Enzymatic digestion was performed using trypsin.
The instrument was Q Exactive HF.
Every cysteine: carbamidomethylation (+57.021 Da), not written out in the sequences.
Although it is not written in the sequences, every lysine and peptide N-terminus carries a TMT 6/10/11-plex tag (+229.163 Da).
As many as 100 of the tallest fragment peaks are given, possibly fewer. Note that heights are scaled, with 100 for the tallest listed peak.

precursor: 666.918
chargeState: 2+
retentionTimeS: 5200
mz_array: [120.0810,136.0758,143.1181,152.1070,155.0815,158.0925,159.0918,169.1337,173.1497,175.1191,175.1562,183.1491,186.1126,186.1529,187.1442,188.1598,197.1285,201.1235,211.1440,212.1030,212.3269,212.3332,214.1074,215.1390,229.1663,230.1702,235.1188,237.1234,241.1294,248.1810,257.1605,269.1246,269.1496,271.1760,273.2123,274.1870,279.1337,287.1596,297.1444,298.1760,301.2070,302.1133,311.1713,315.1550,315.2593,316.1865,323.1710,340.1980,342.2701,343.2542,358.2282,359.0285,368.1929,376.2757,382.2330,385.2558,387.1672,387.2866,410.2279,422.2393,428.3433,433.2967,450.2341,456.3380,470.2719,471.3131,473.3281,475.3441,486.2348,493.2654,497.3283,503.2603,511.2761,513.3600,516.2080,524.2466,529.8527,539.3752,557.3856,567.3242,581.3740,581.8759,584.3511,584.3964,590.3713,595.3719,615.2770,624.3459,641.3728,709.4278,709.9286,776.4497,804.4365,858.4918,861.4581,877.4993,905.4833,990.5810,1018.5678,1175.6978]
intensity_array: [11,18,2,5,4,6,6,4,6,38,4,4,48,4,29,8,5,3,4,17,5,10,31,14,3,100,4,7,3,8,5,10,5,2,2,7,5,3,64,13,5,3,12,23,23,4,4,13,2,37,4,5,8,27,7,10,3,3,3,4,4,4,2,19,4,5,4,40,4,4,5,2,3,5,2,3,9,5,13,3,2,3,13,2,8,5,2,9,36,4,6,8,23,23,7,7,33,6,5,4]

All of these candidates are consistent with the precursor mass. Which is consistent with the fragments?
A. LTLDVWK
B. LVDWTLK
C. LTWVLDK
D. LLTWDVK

D, which is LLTWDVK.

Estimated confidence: high
Fragment ions:
W immonium 159.0918
whole tag 230.1702
a1 315.2593
b1 343.2542
y1 376.2757
a2 428.3433
b2 456.3380
y2 475.3441
b3-H2O 539.3752
b3 557.3856
y3 590.3713
y4 776.4497
b5 858.4918
y5 877.4993
y6 990.5810